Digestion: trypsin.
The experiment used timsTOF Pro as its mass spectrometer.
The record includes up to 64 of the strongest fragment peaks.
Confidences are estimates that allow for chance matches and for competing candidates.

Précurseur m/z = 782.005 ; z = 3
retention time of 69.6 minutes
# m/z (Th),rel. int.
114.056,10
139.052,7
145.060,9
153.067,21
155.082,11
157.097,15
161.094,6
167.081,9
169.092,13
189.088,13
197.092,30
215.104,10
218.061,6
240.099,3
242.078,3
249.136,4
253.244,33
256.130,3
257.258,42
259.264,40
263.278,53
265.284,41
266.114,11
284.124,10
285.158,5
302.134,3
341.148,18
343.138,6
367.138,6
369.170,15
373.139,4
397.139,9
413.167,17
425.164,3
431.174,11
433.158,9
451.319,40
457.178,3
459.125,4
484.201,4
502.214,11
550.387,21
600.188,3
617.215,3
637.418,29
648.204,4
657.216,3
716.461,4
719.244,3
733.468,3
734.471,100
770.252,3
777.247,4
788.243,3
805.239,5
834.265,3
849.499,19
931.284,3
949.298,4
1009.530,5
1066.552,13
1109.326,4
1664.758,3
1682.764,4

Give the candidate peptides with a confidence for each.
{"[+42.0106]-ATSEAC[+57.0215]GSGGNDEGC[+57.0215]DPSVK[+304.2071]": "99%"}

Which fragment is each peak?
734.471	y4
451.319	y1
197.092	b2-H2O
637.418	y3
550.387	y2
849.499	y5
413.167	b4-H2O
1066.552	y7
189.088	int TS
431.174	b4
502.214	b5
215.104	b2
114.056	b1
284.124	b3-H2O
145.060	int GS
218.061	int C[+57.0215]G
1009.530	y6
1682.764	y14
716.461	y4-H2O
484.201	b5-H2O
302.134	b3
1664.758	y14-H2O

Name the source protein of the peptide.
Cytochrome b5 type B (LOC113836502, A0A8C2LQD7), residues 2 to 21.

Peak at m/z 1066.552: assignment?
m/z 1066.552 is y7: the last 7 residues (GCDPSVK), charge 1+.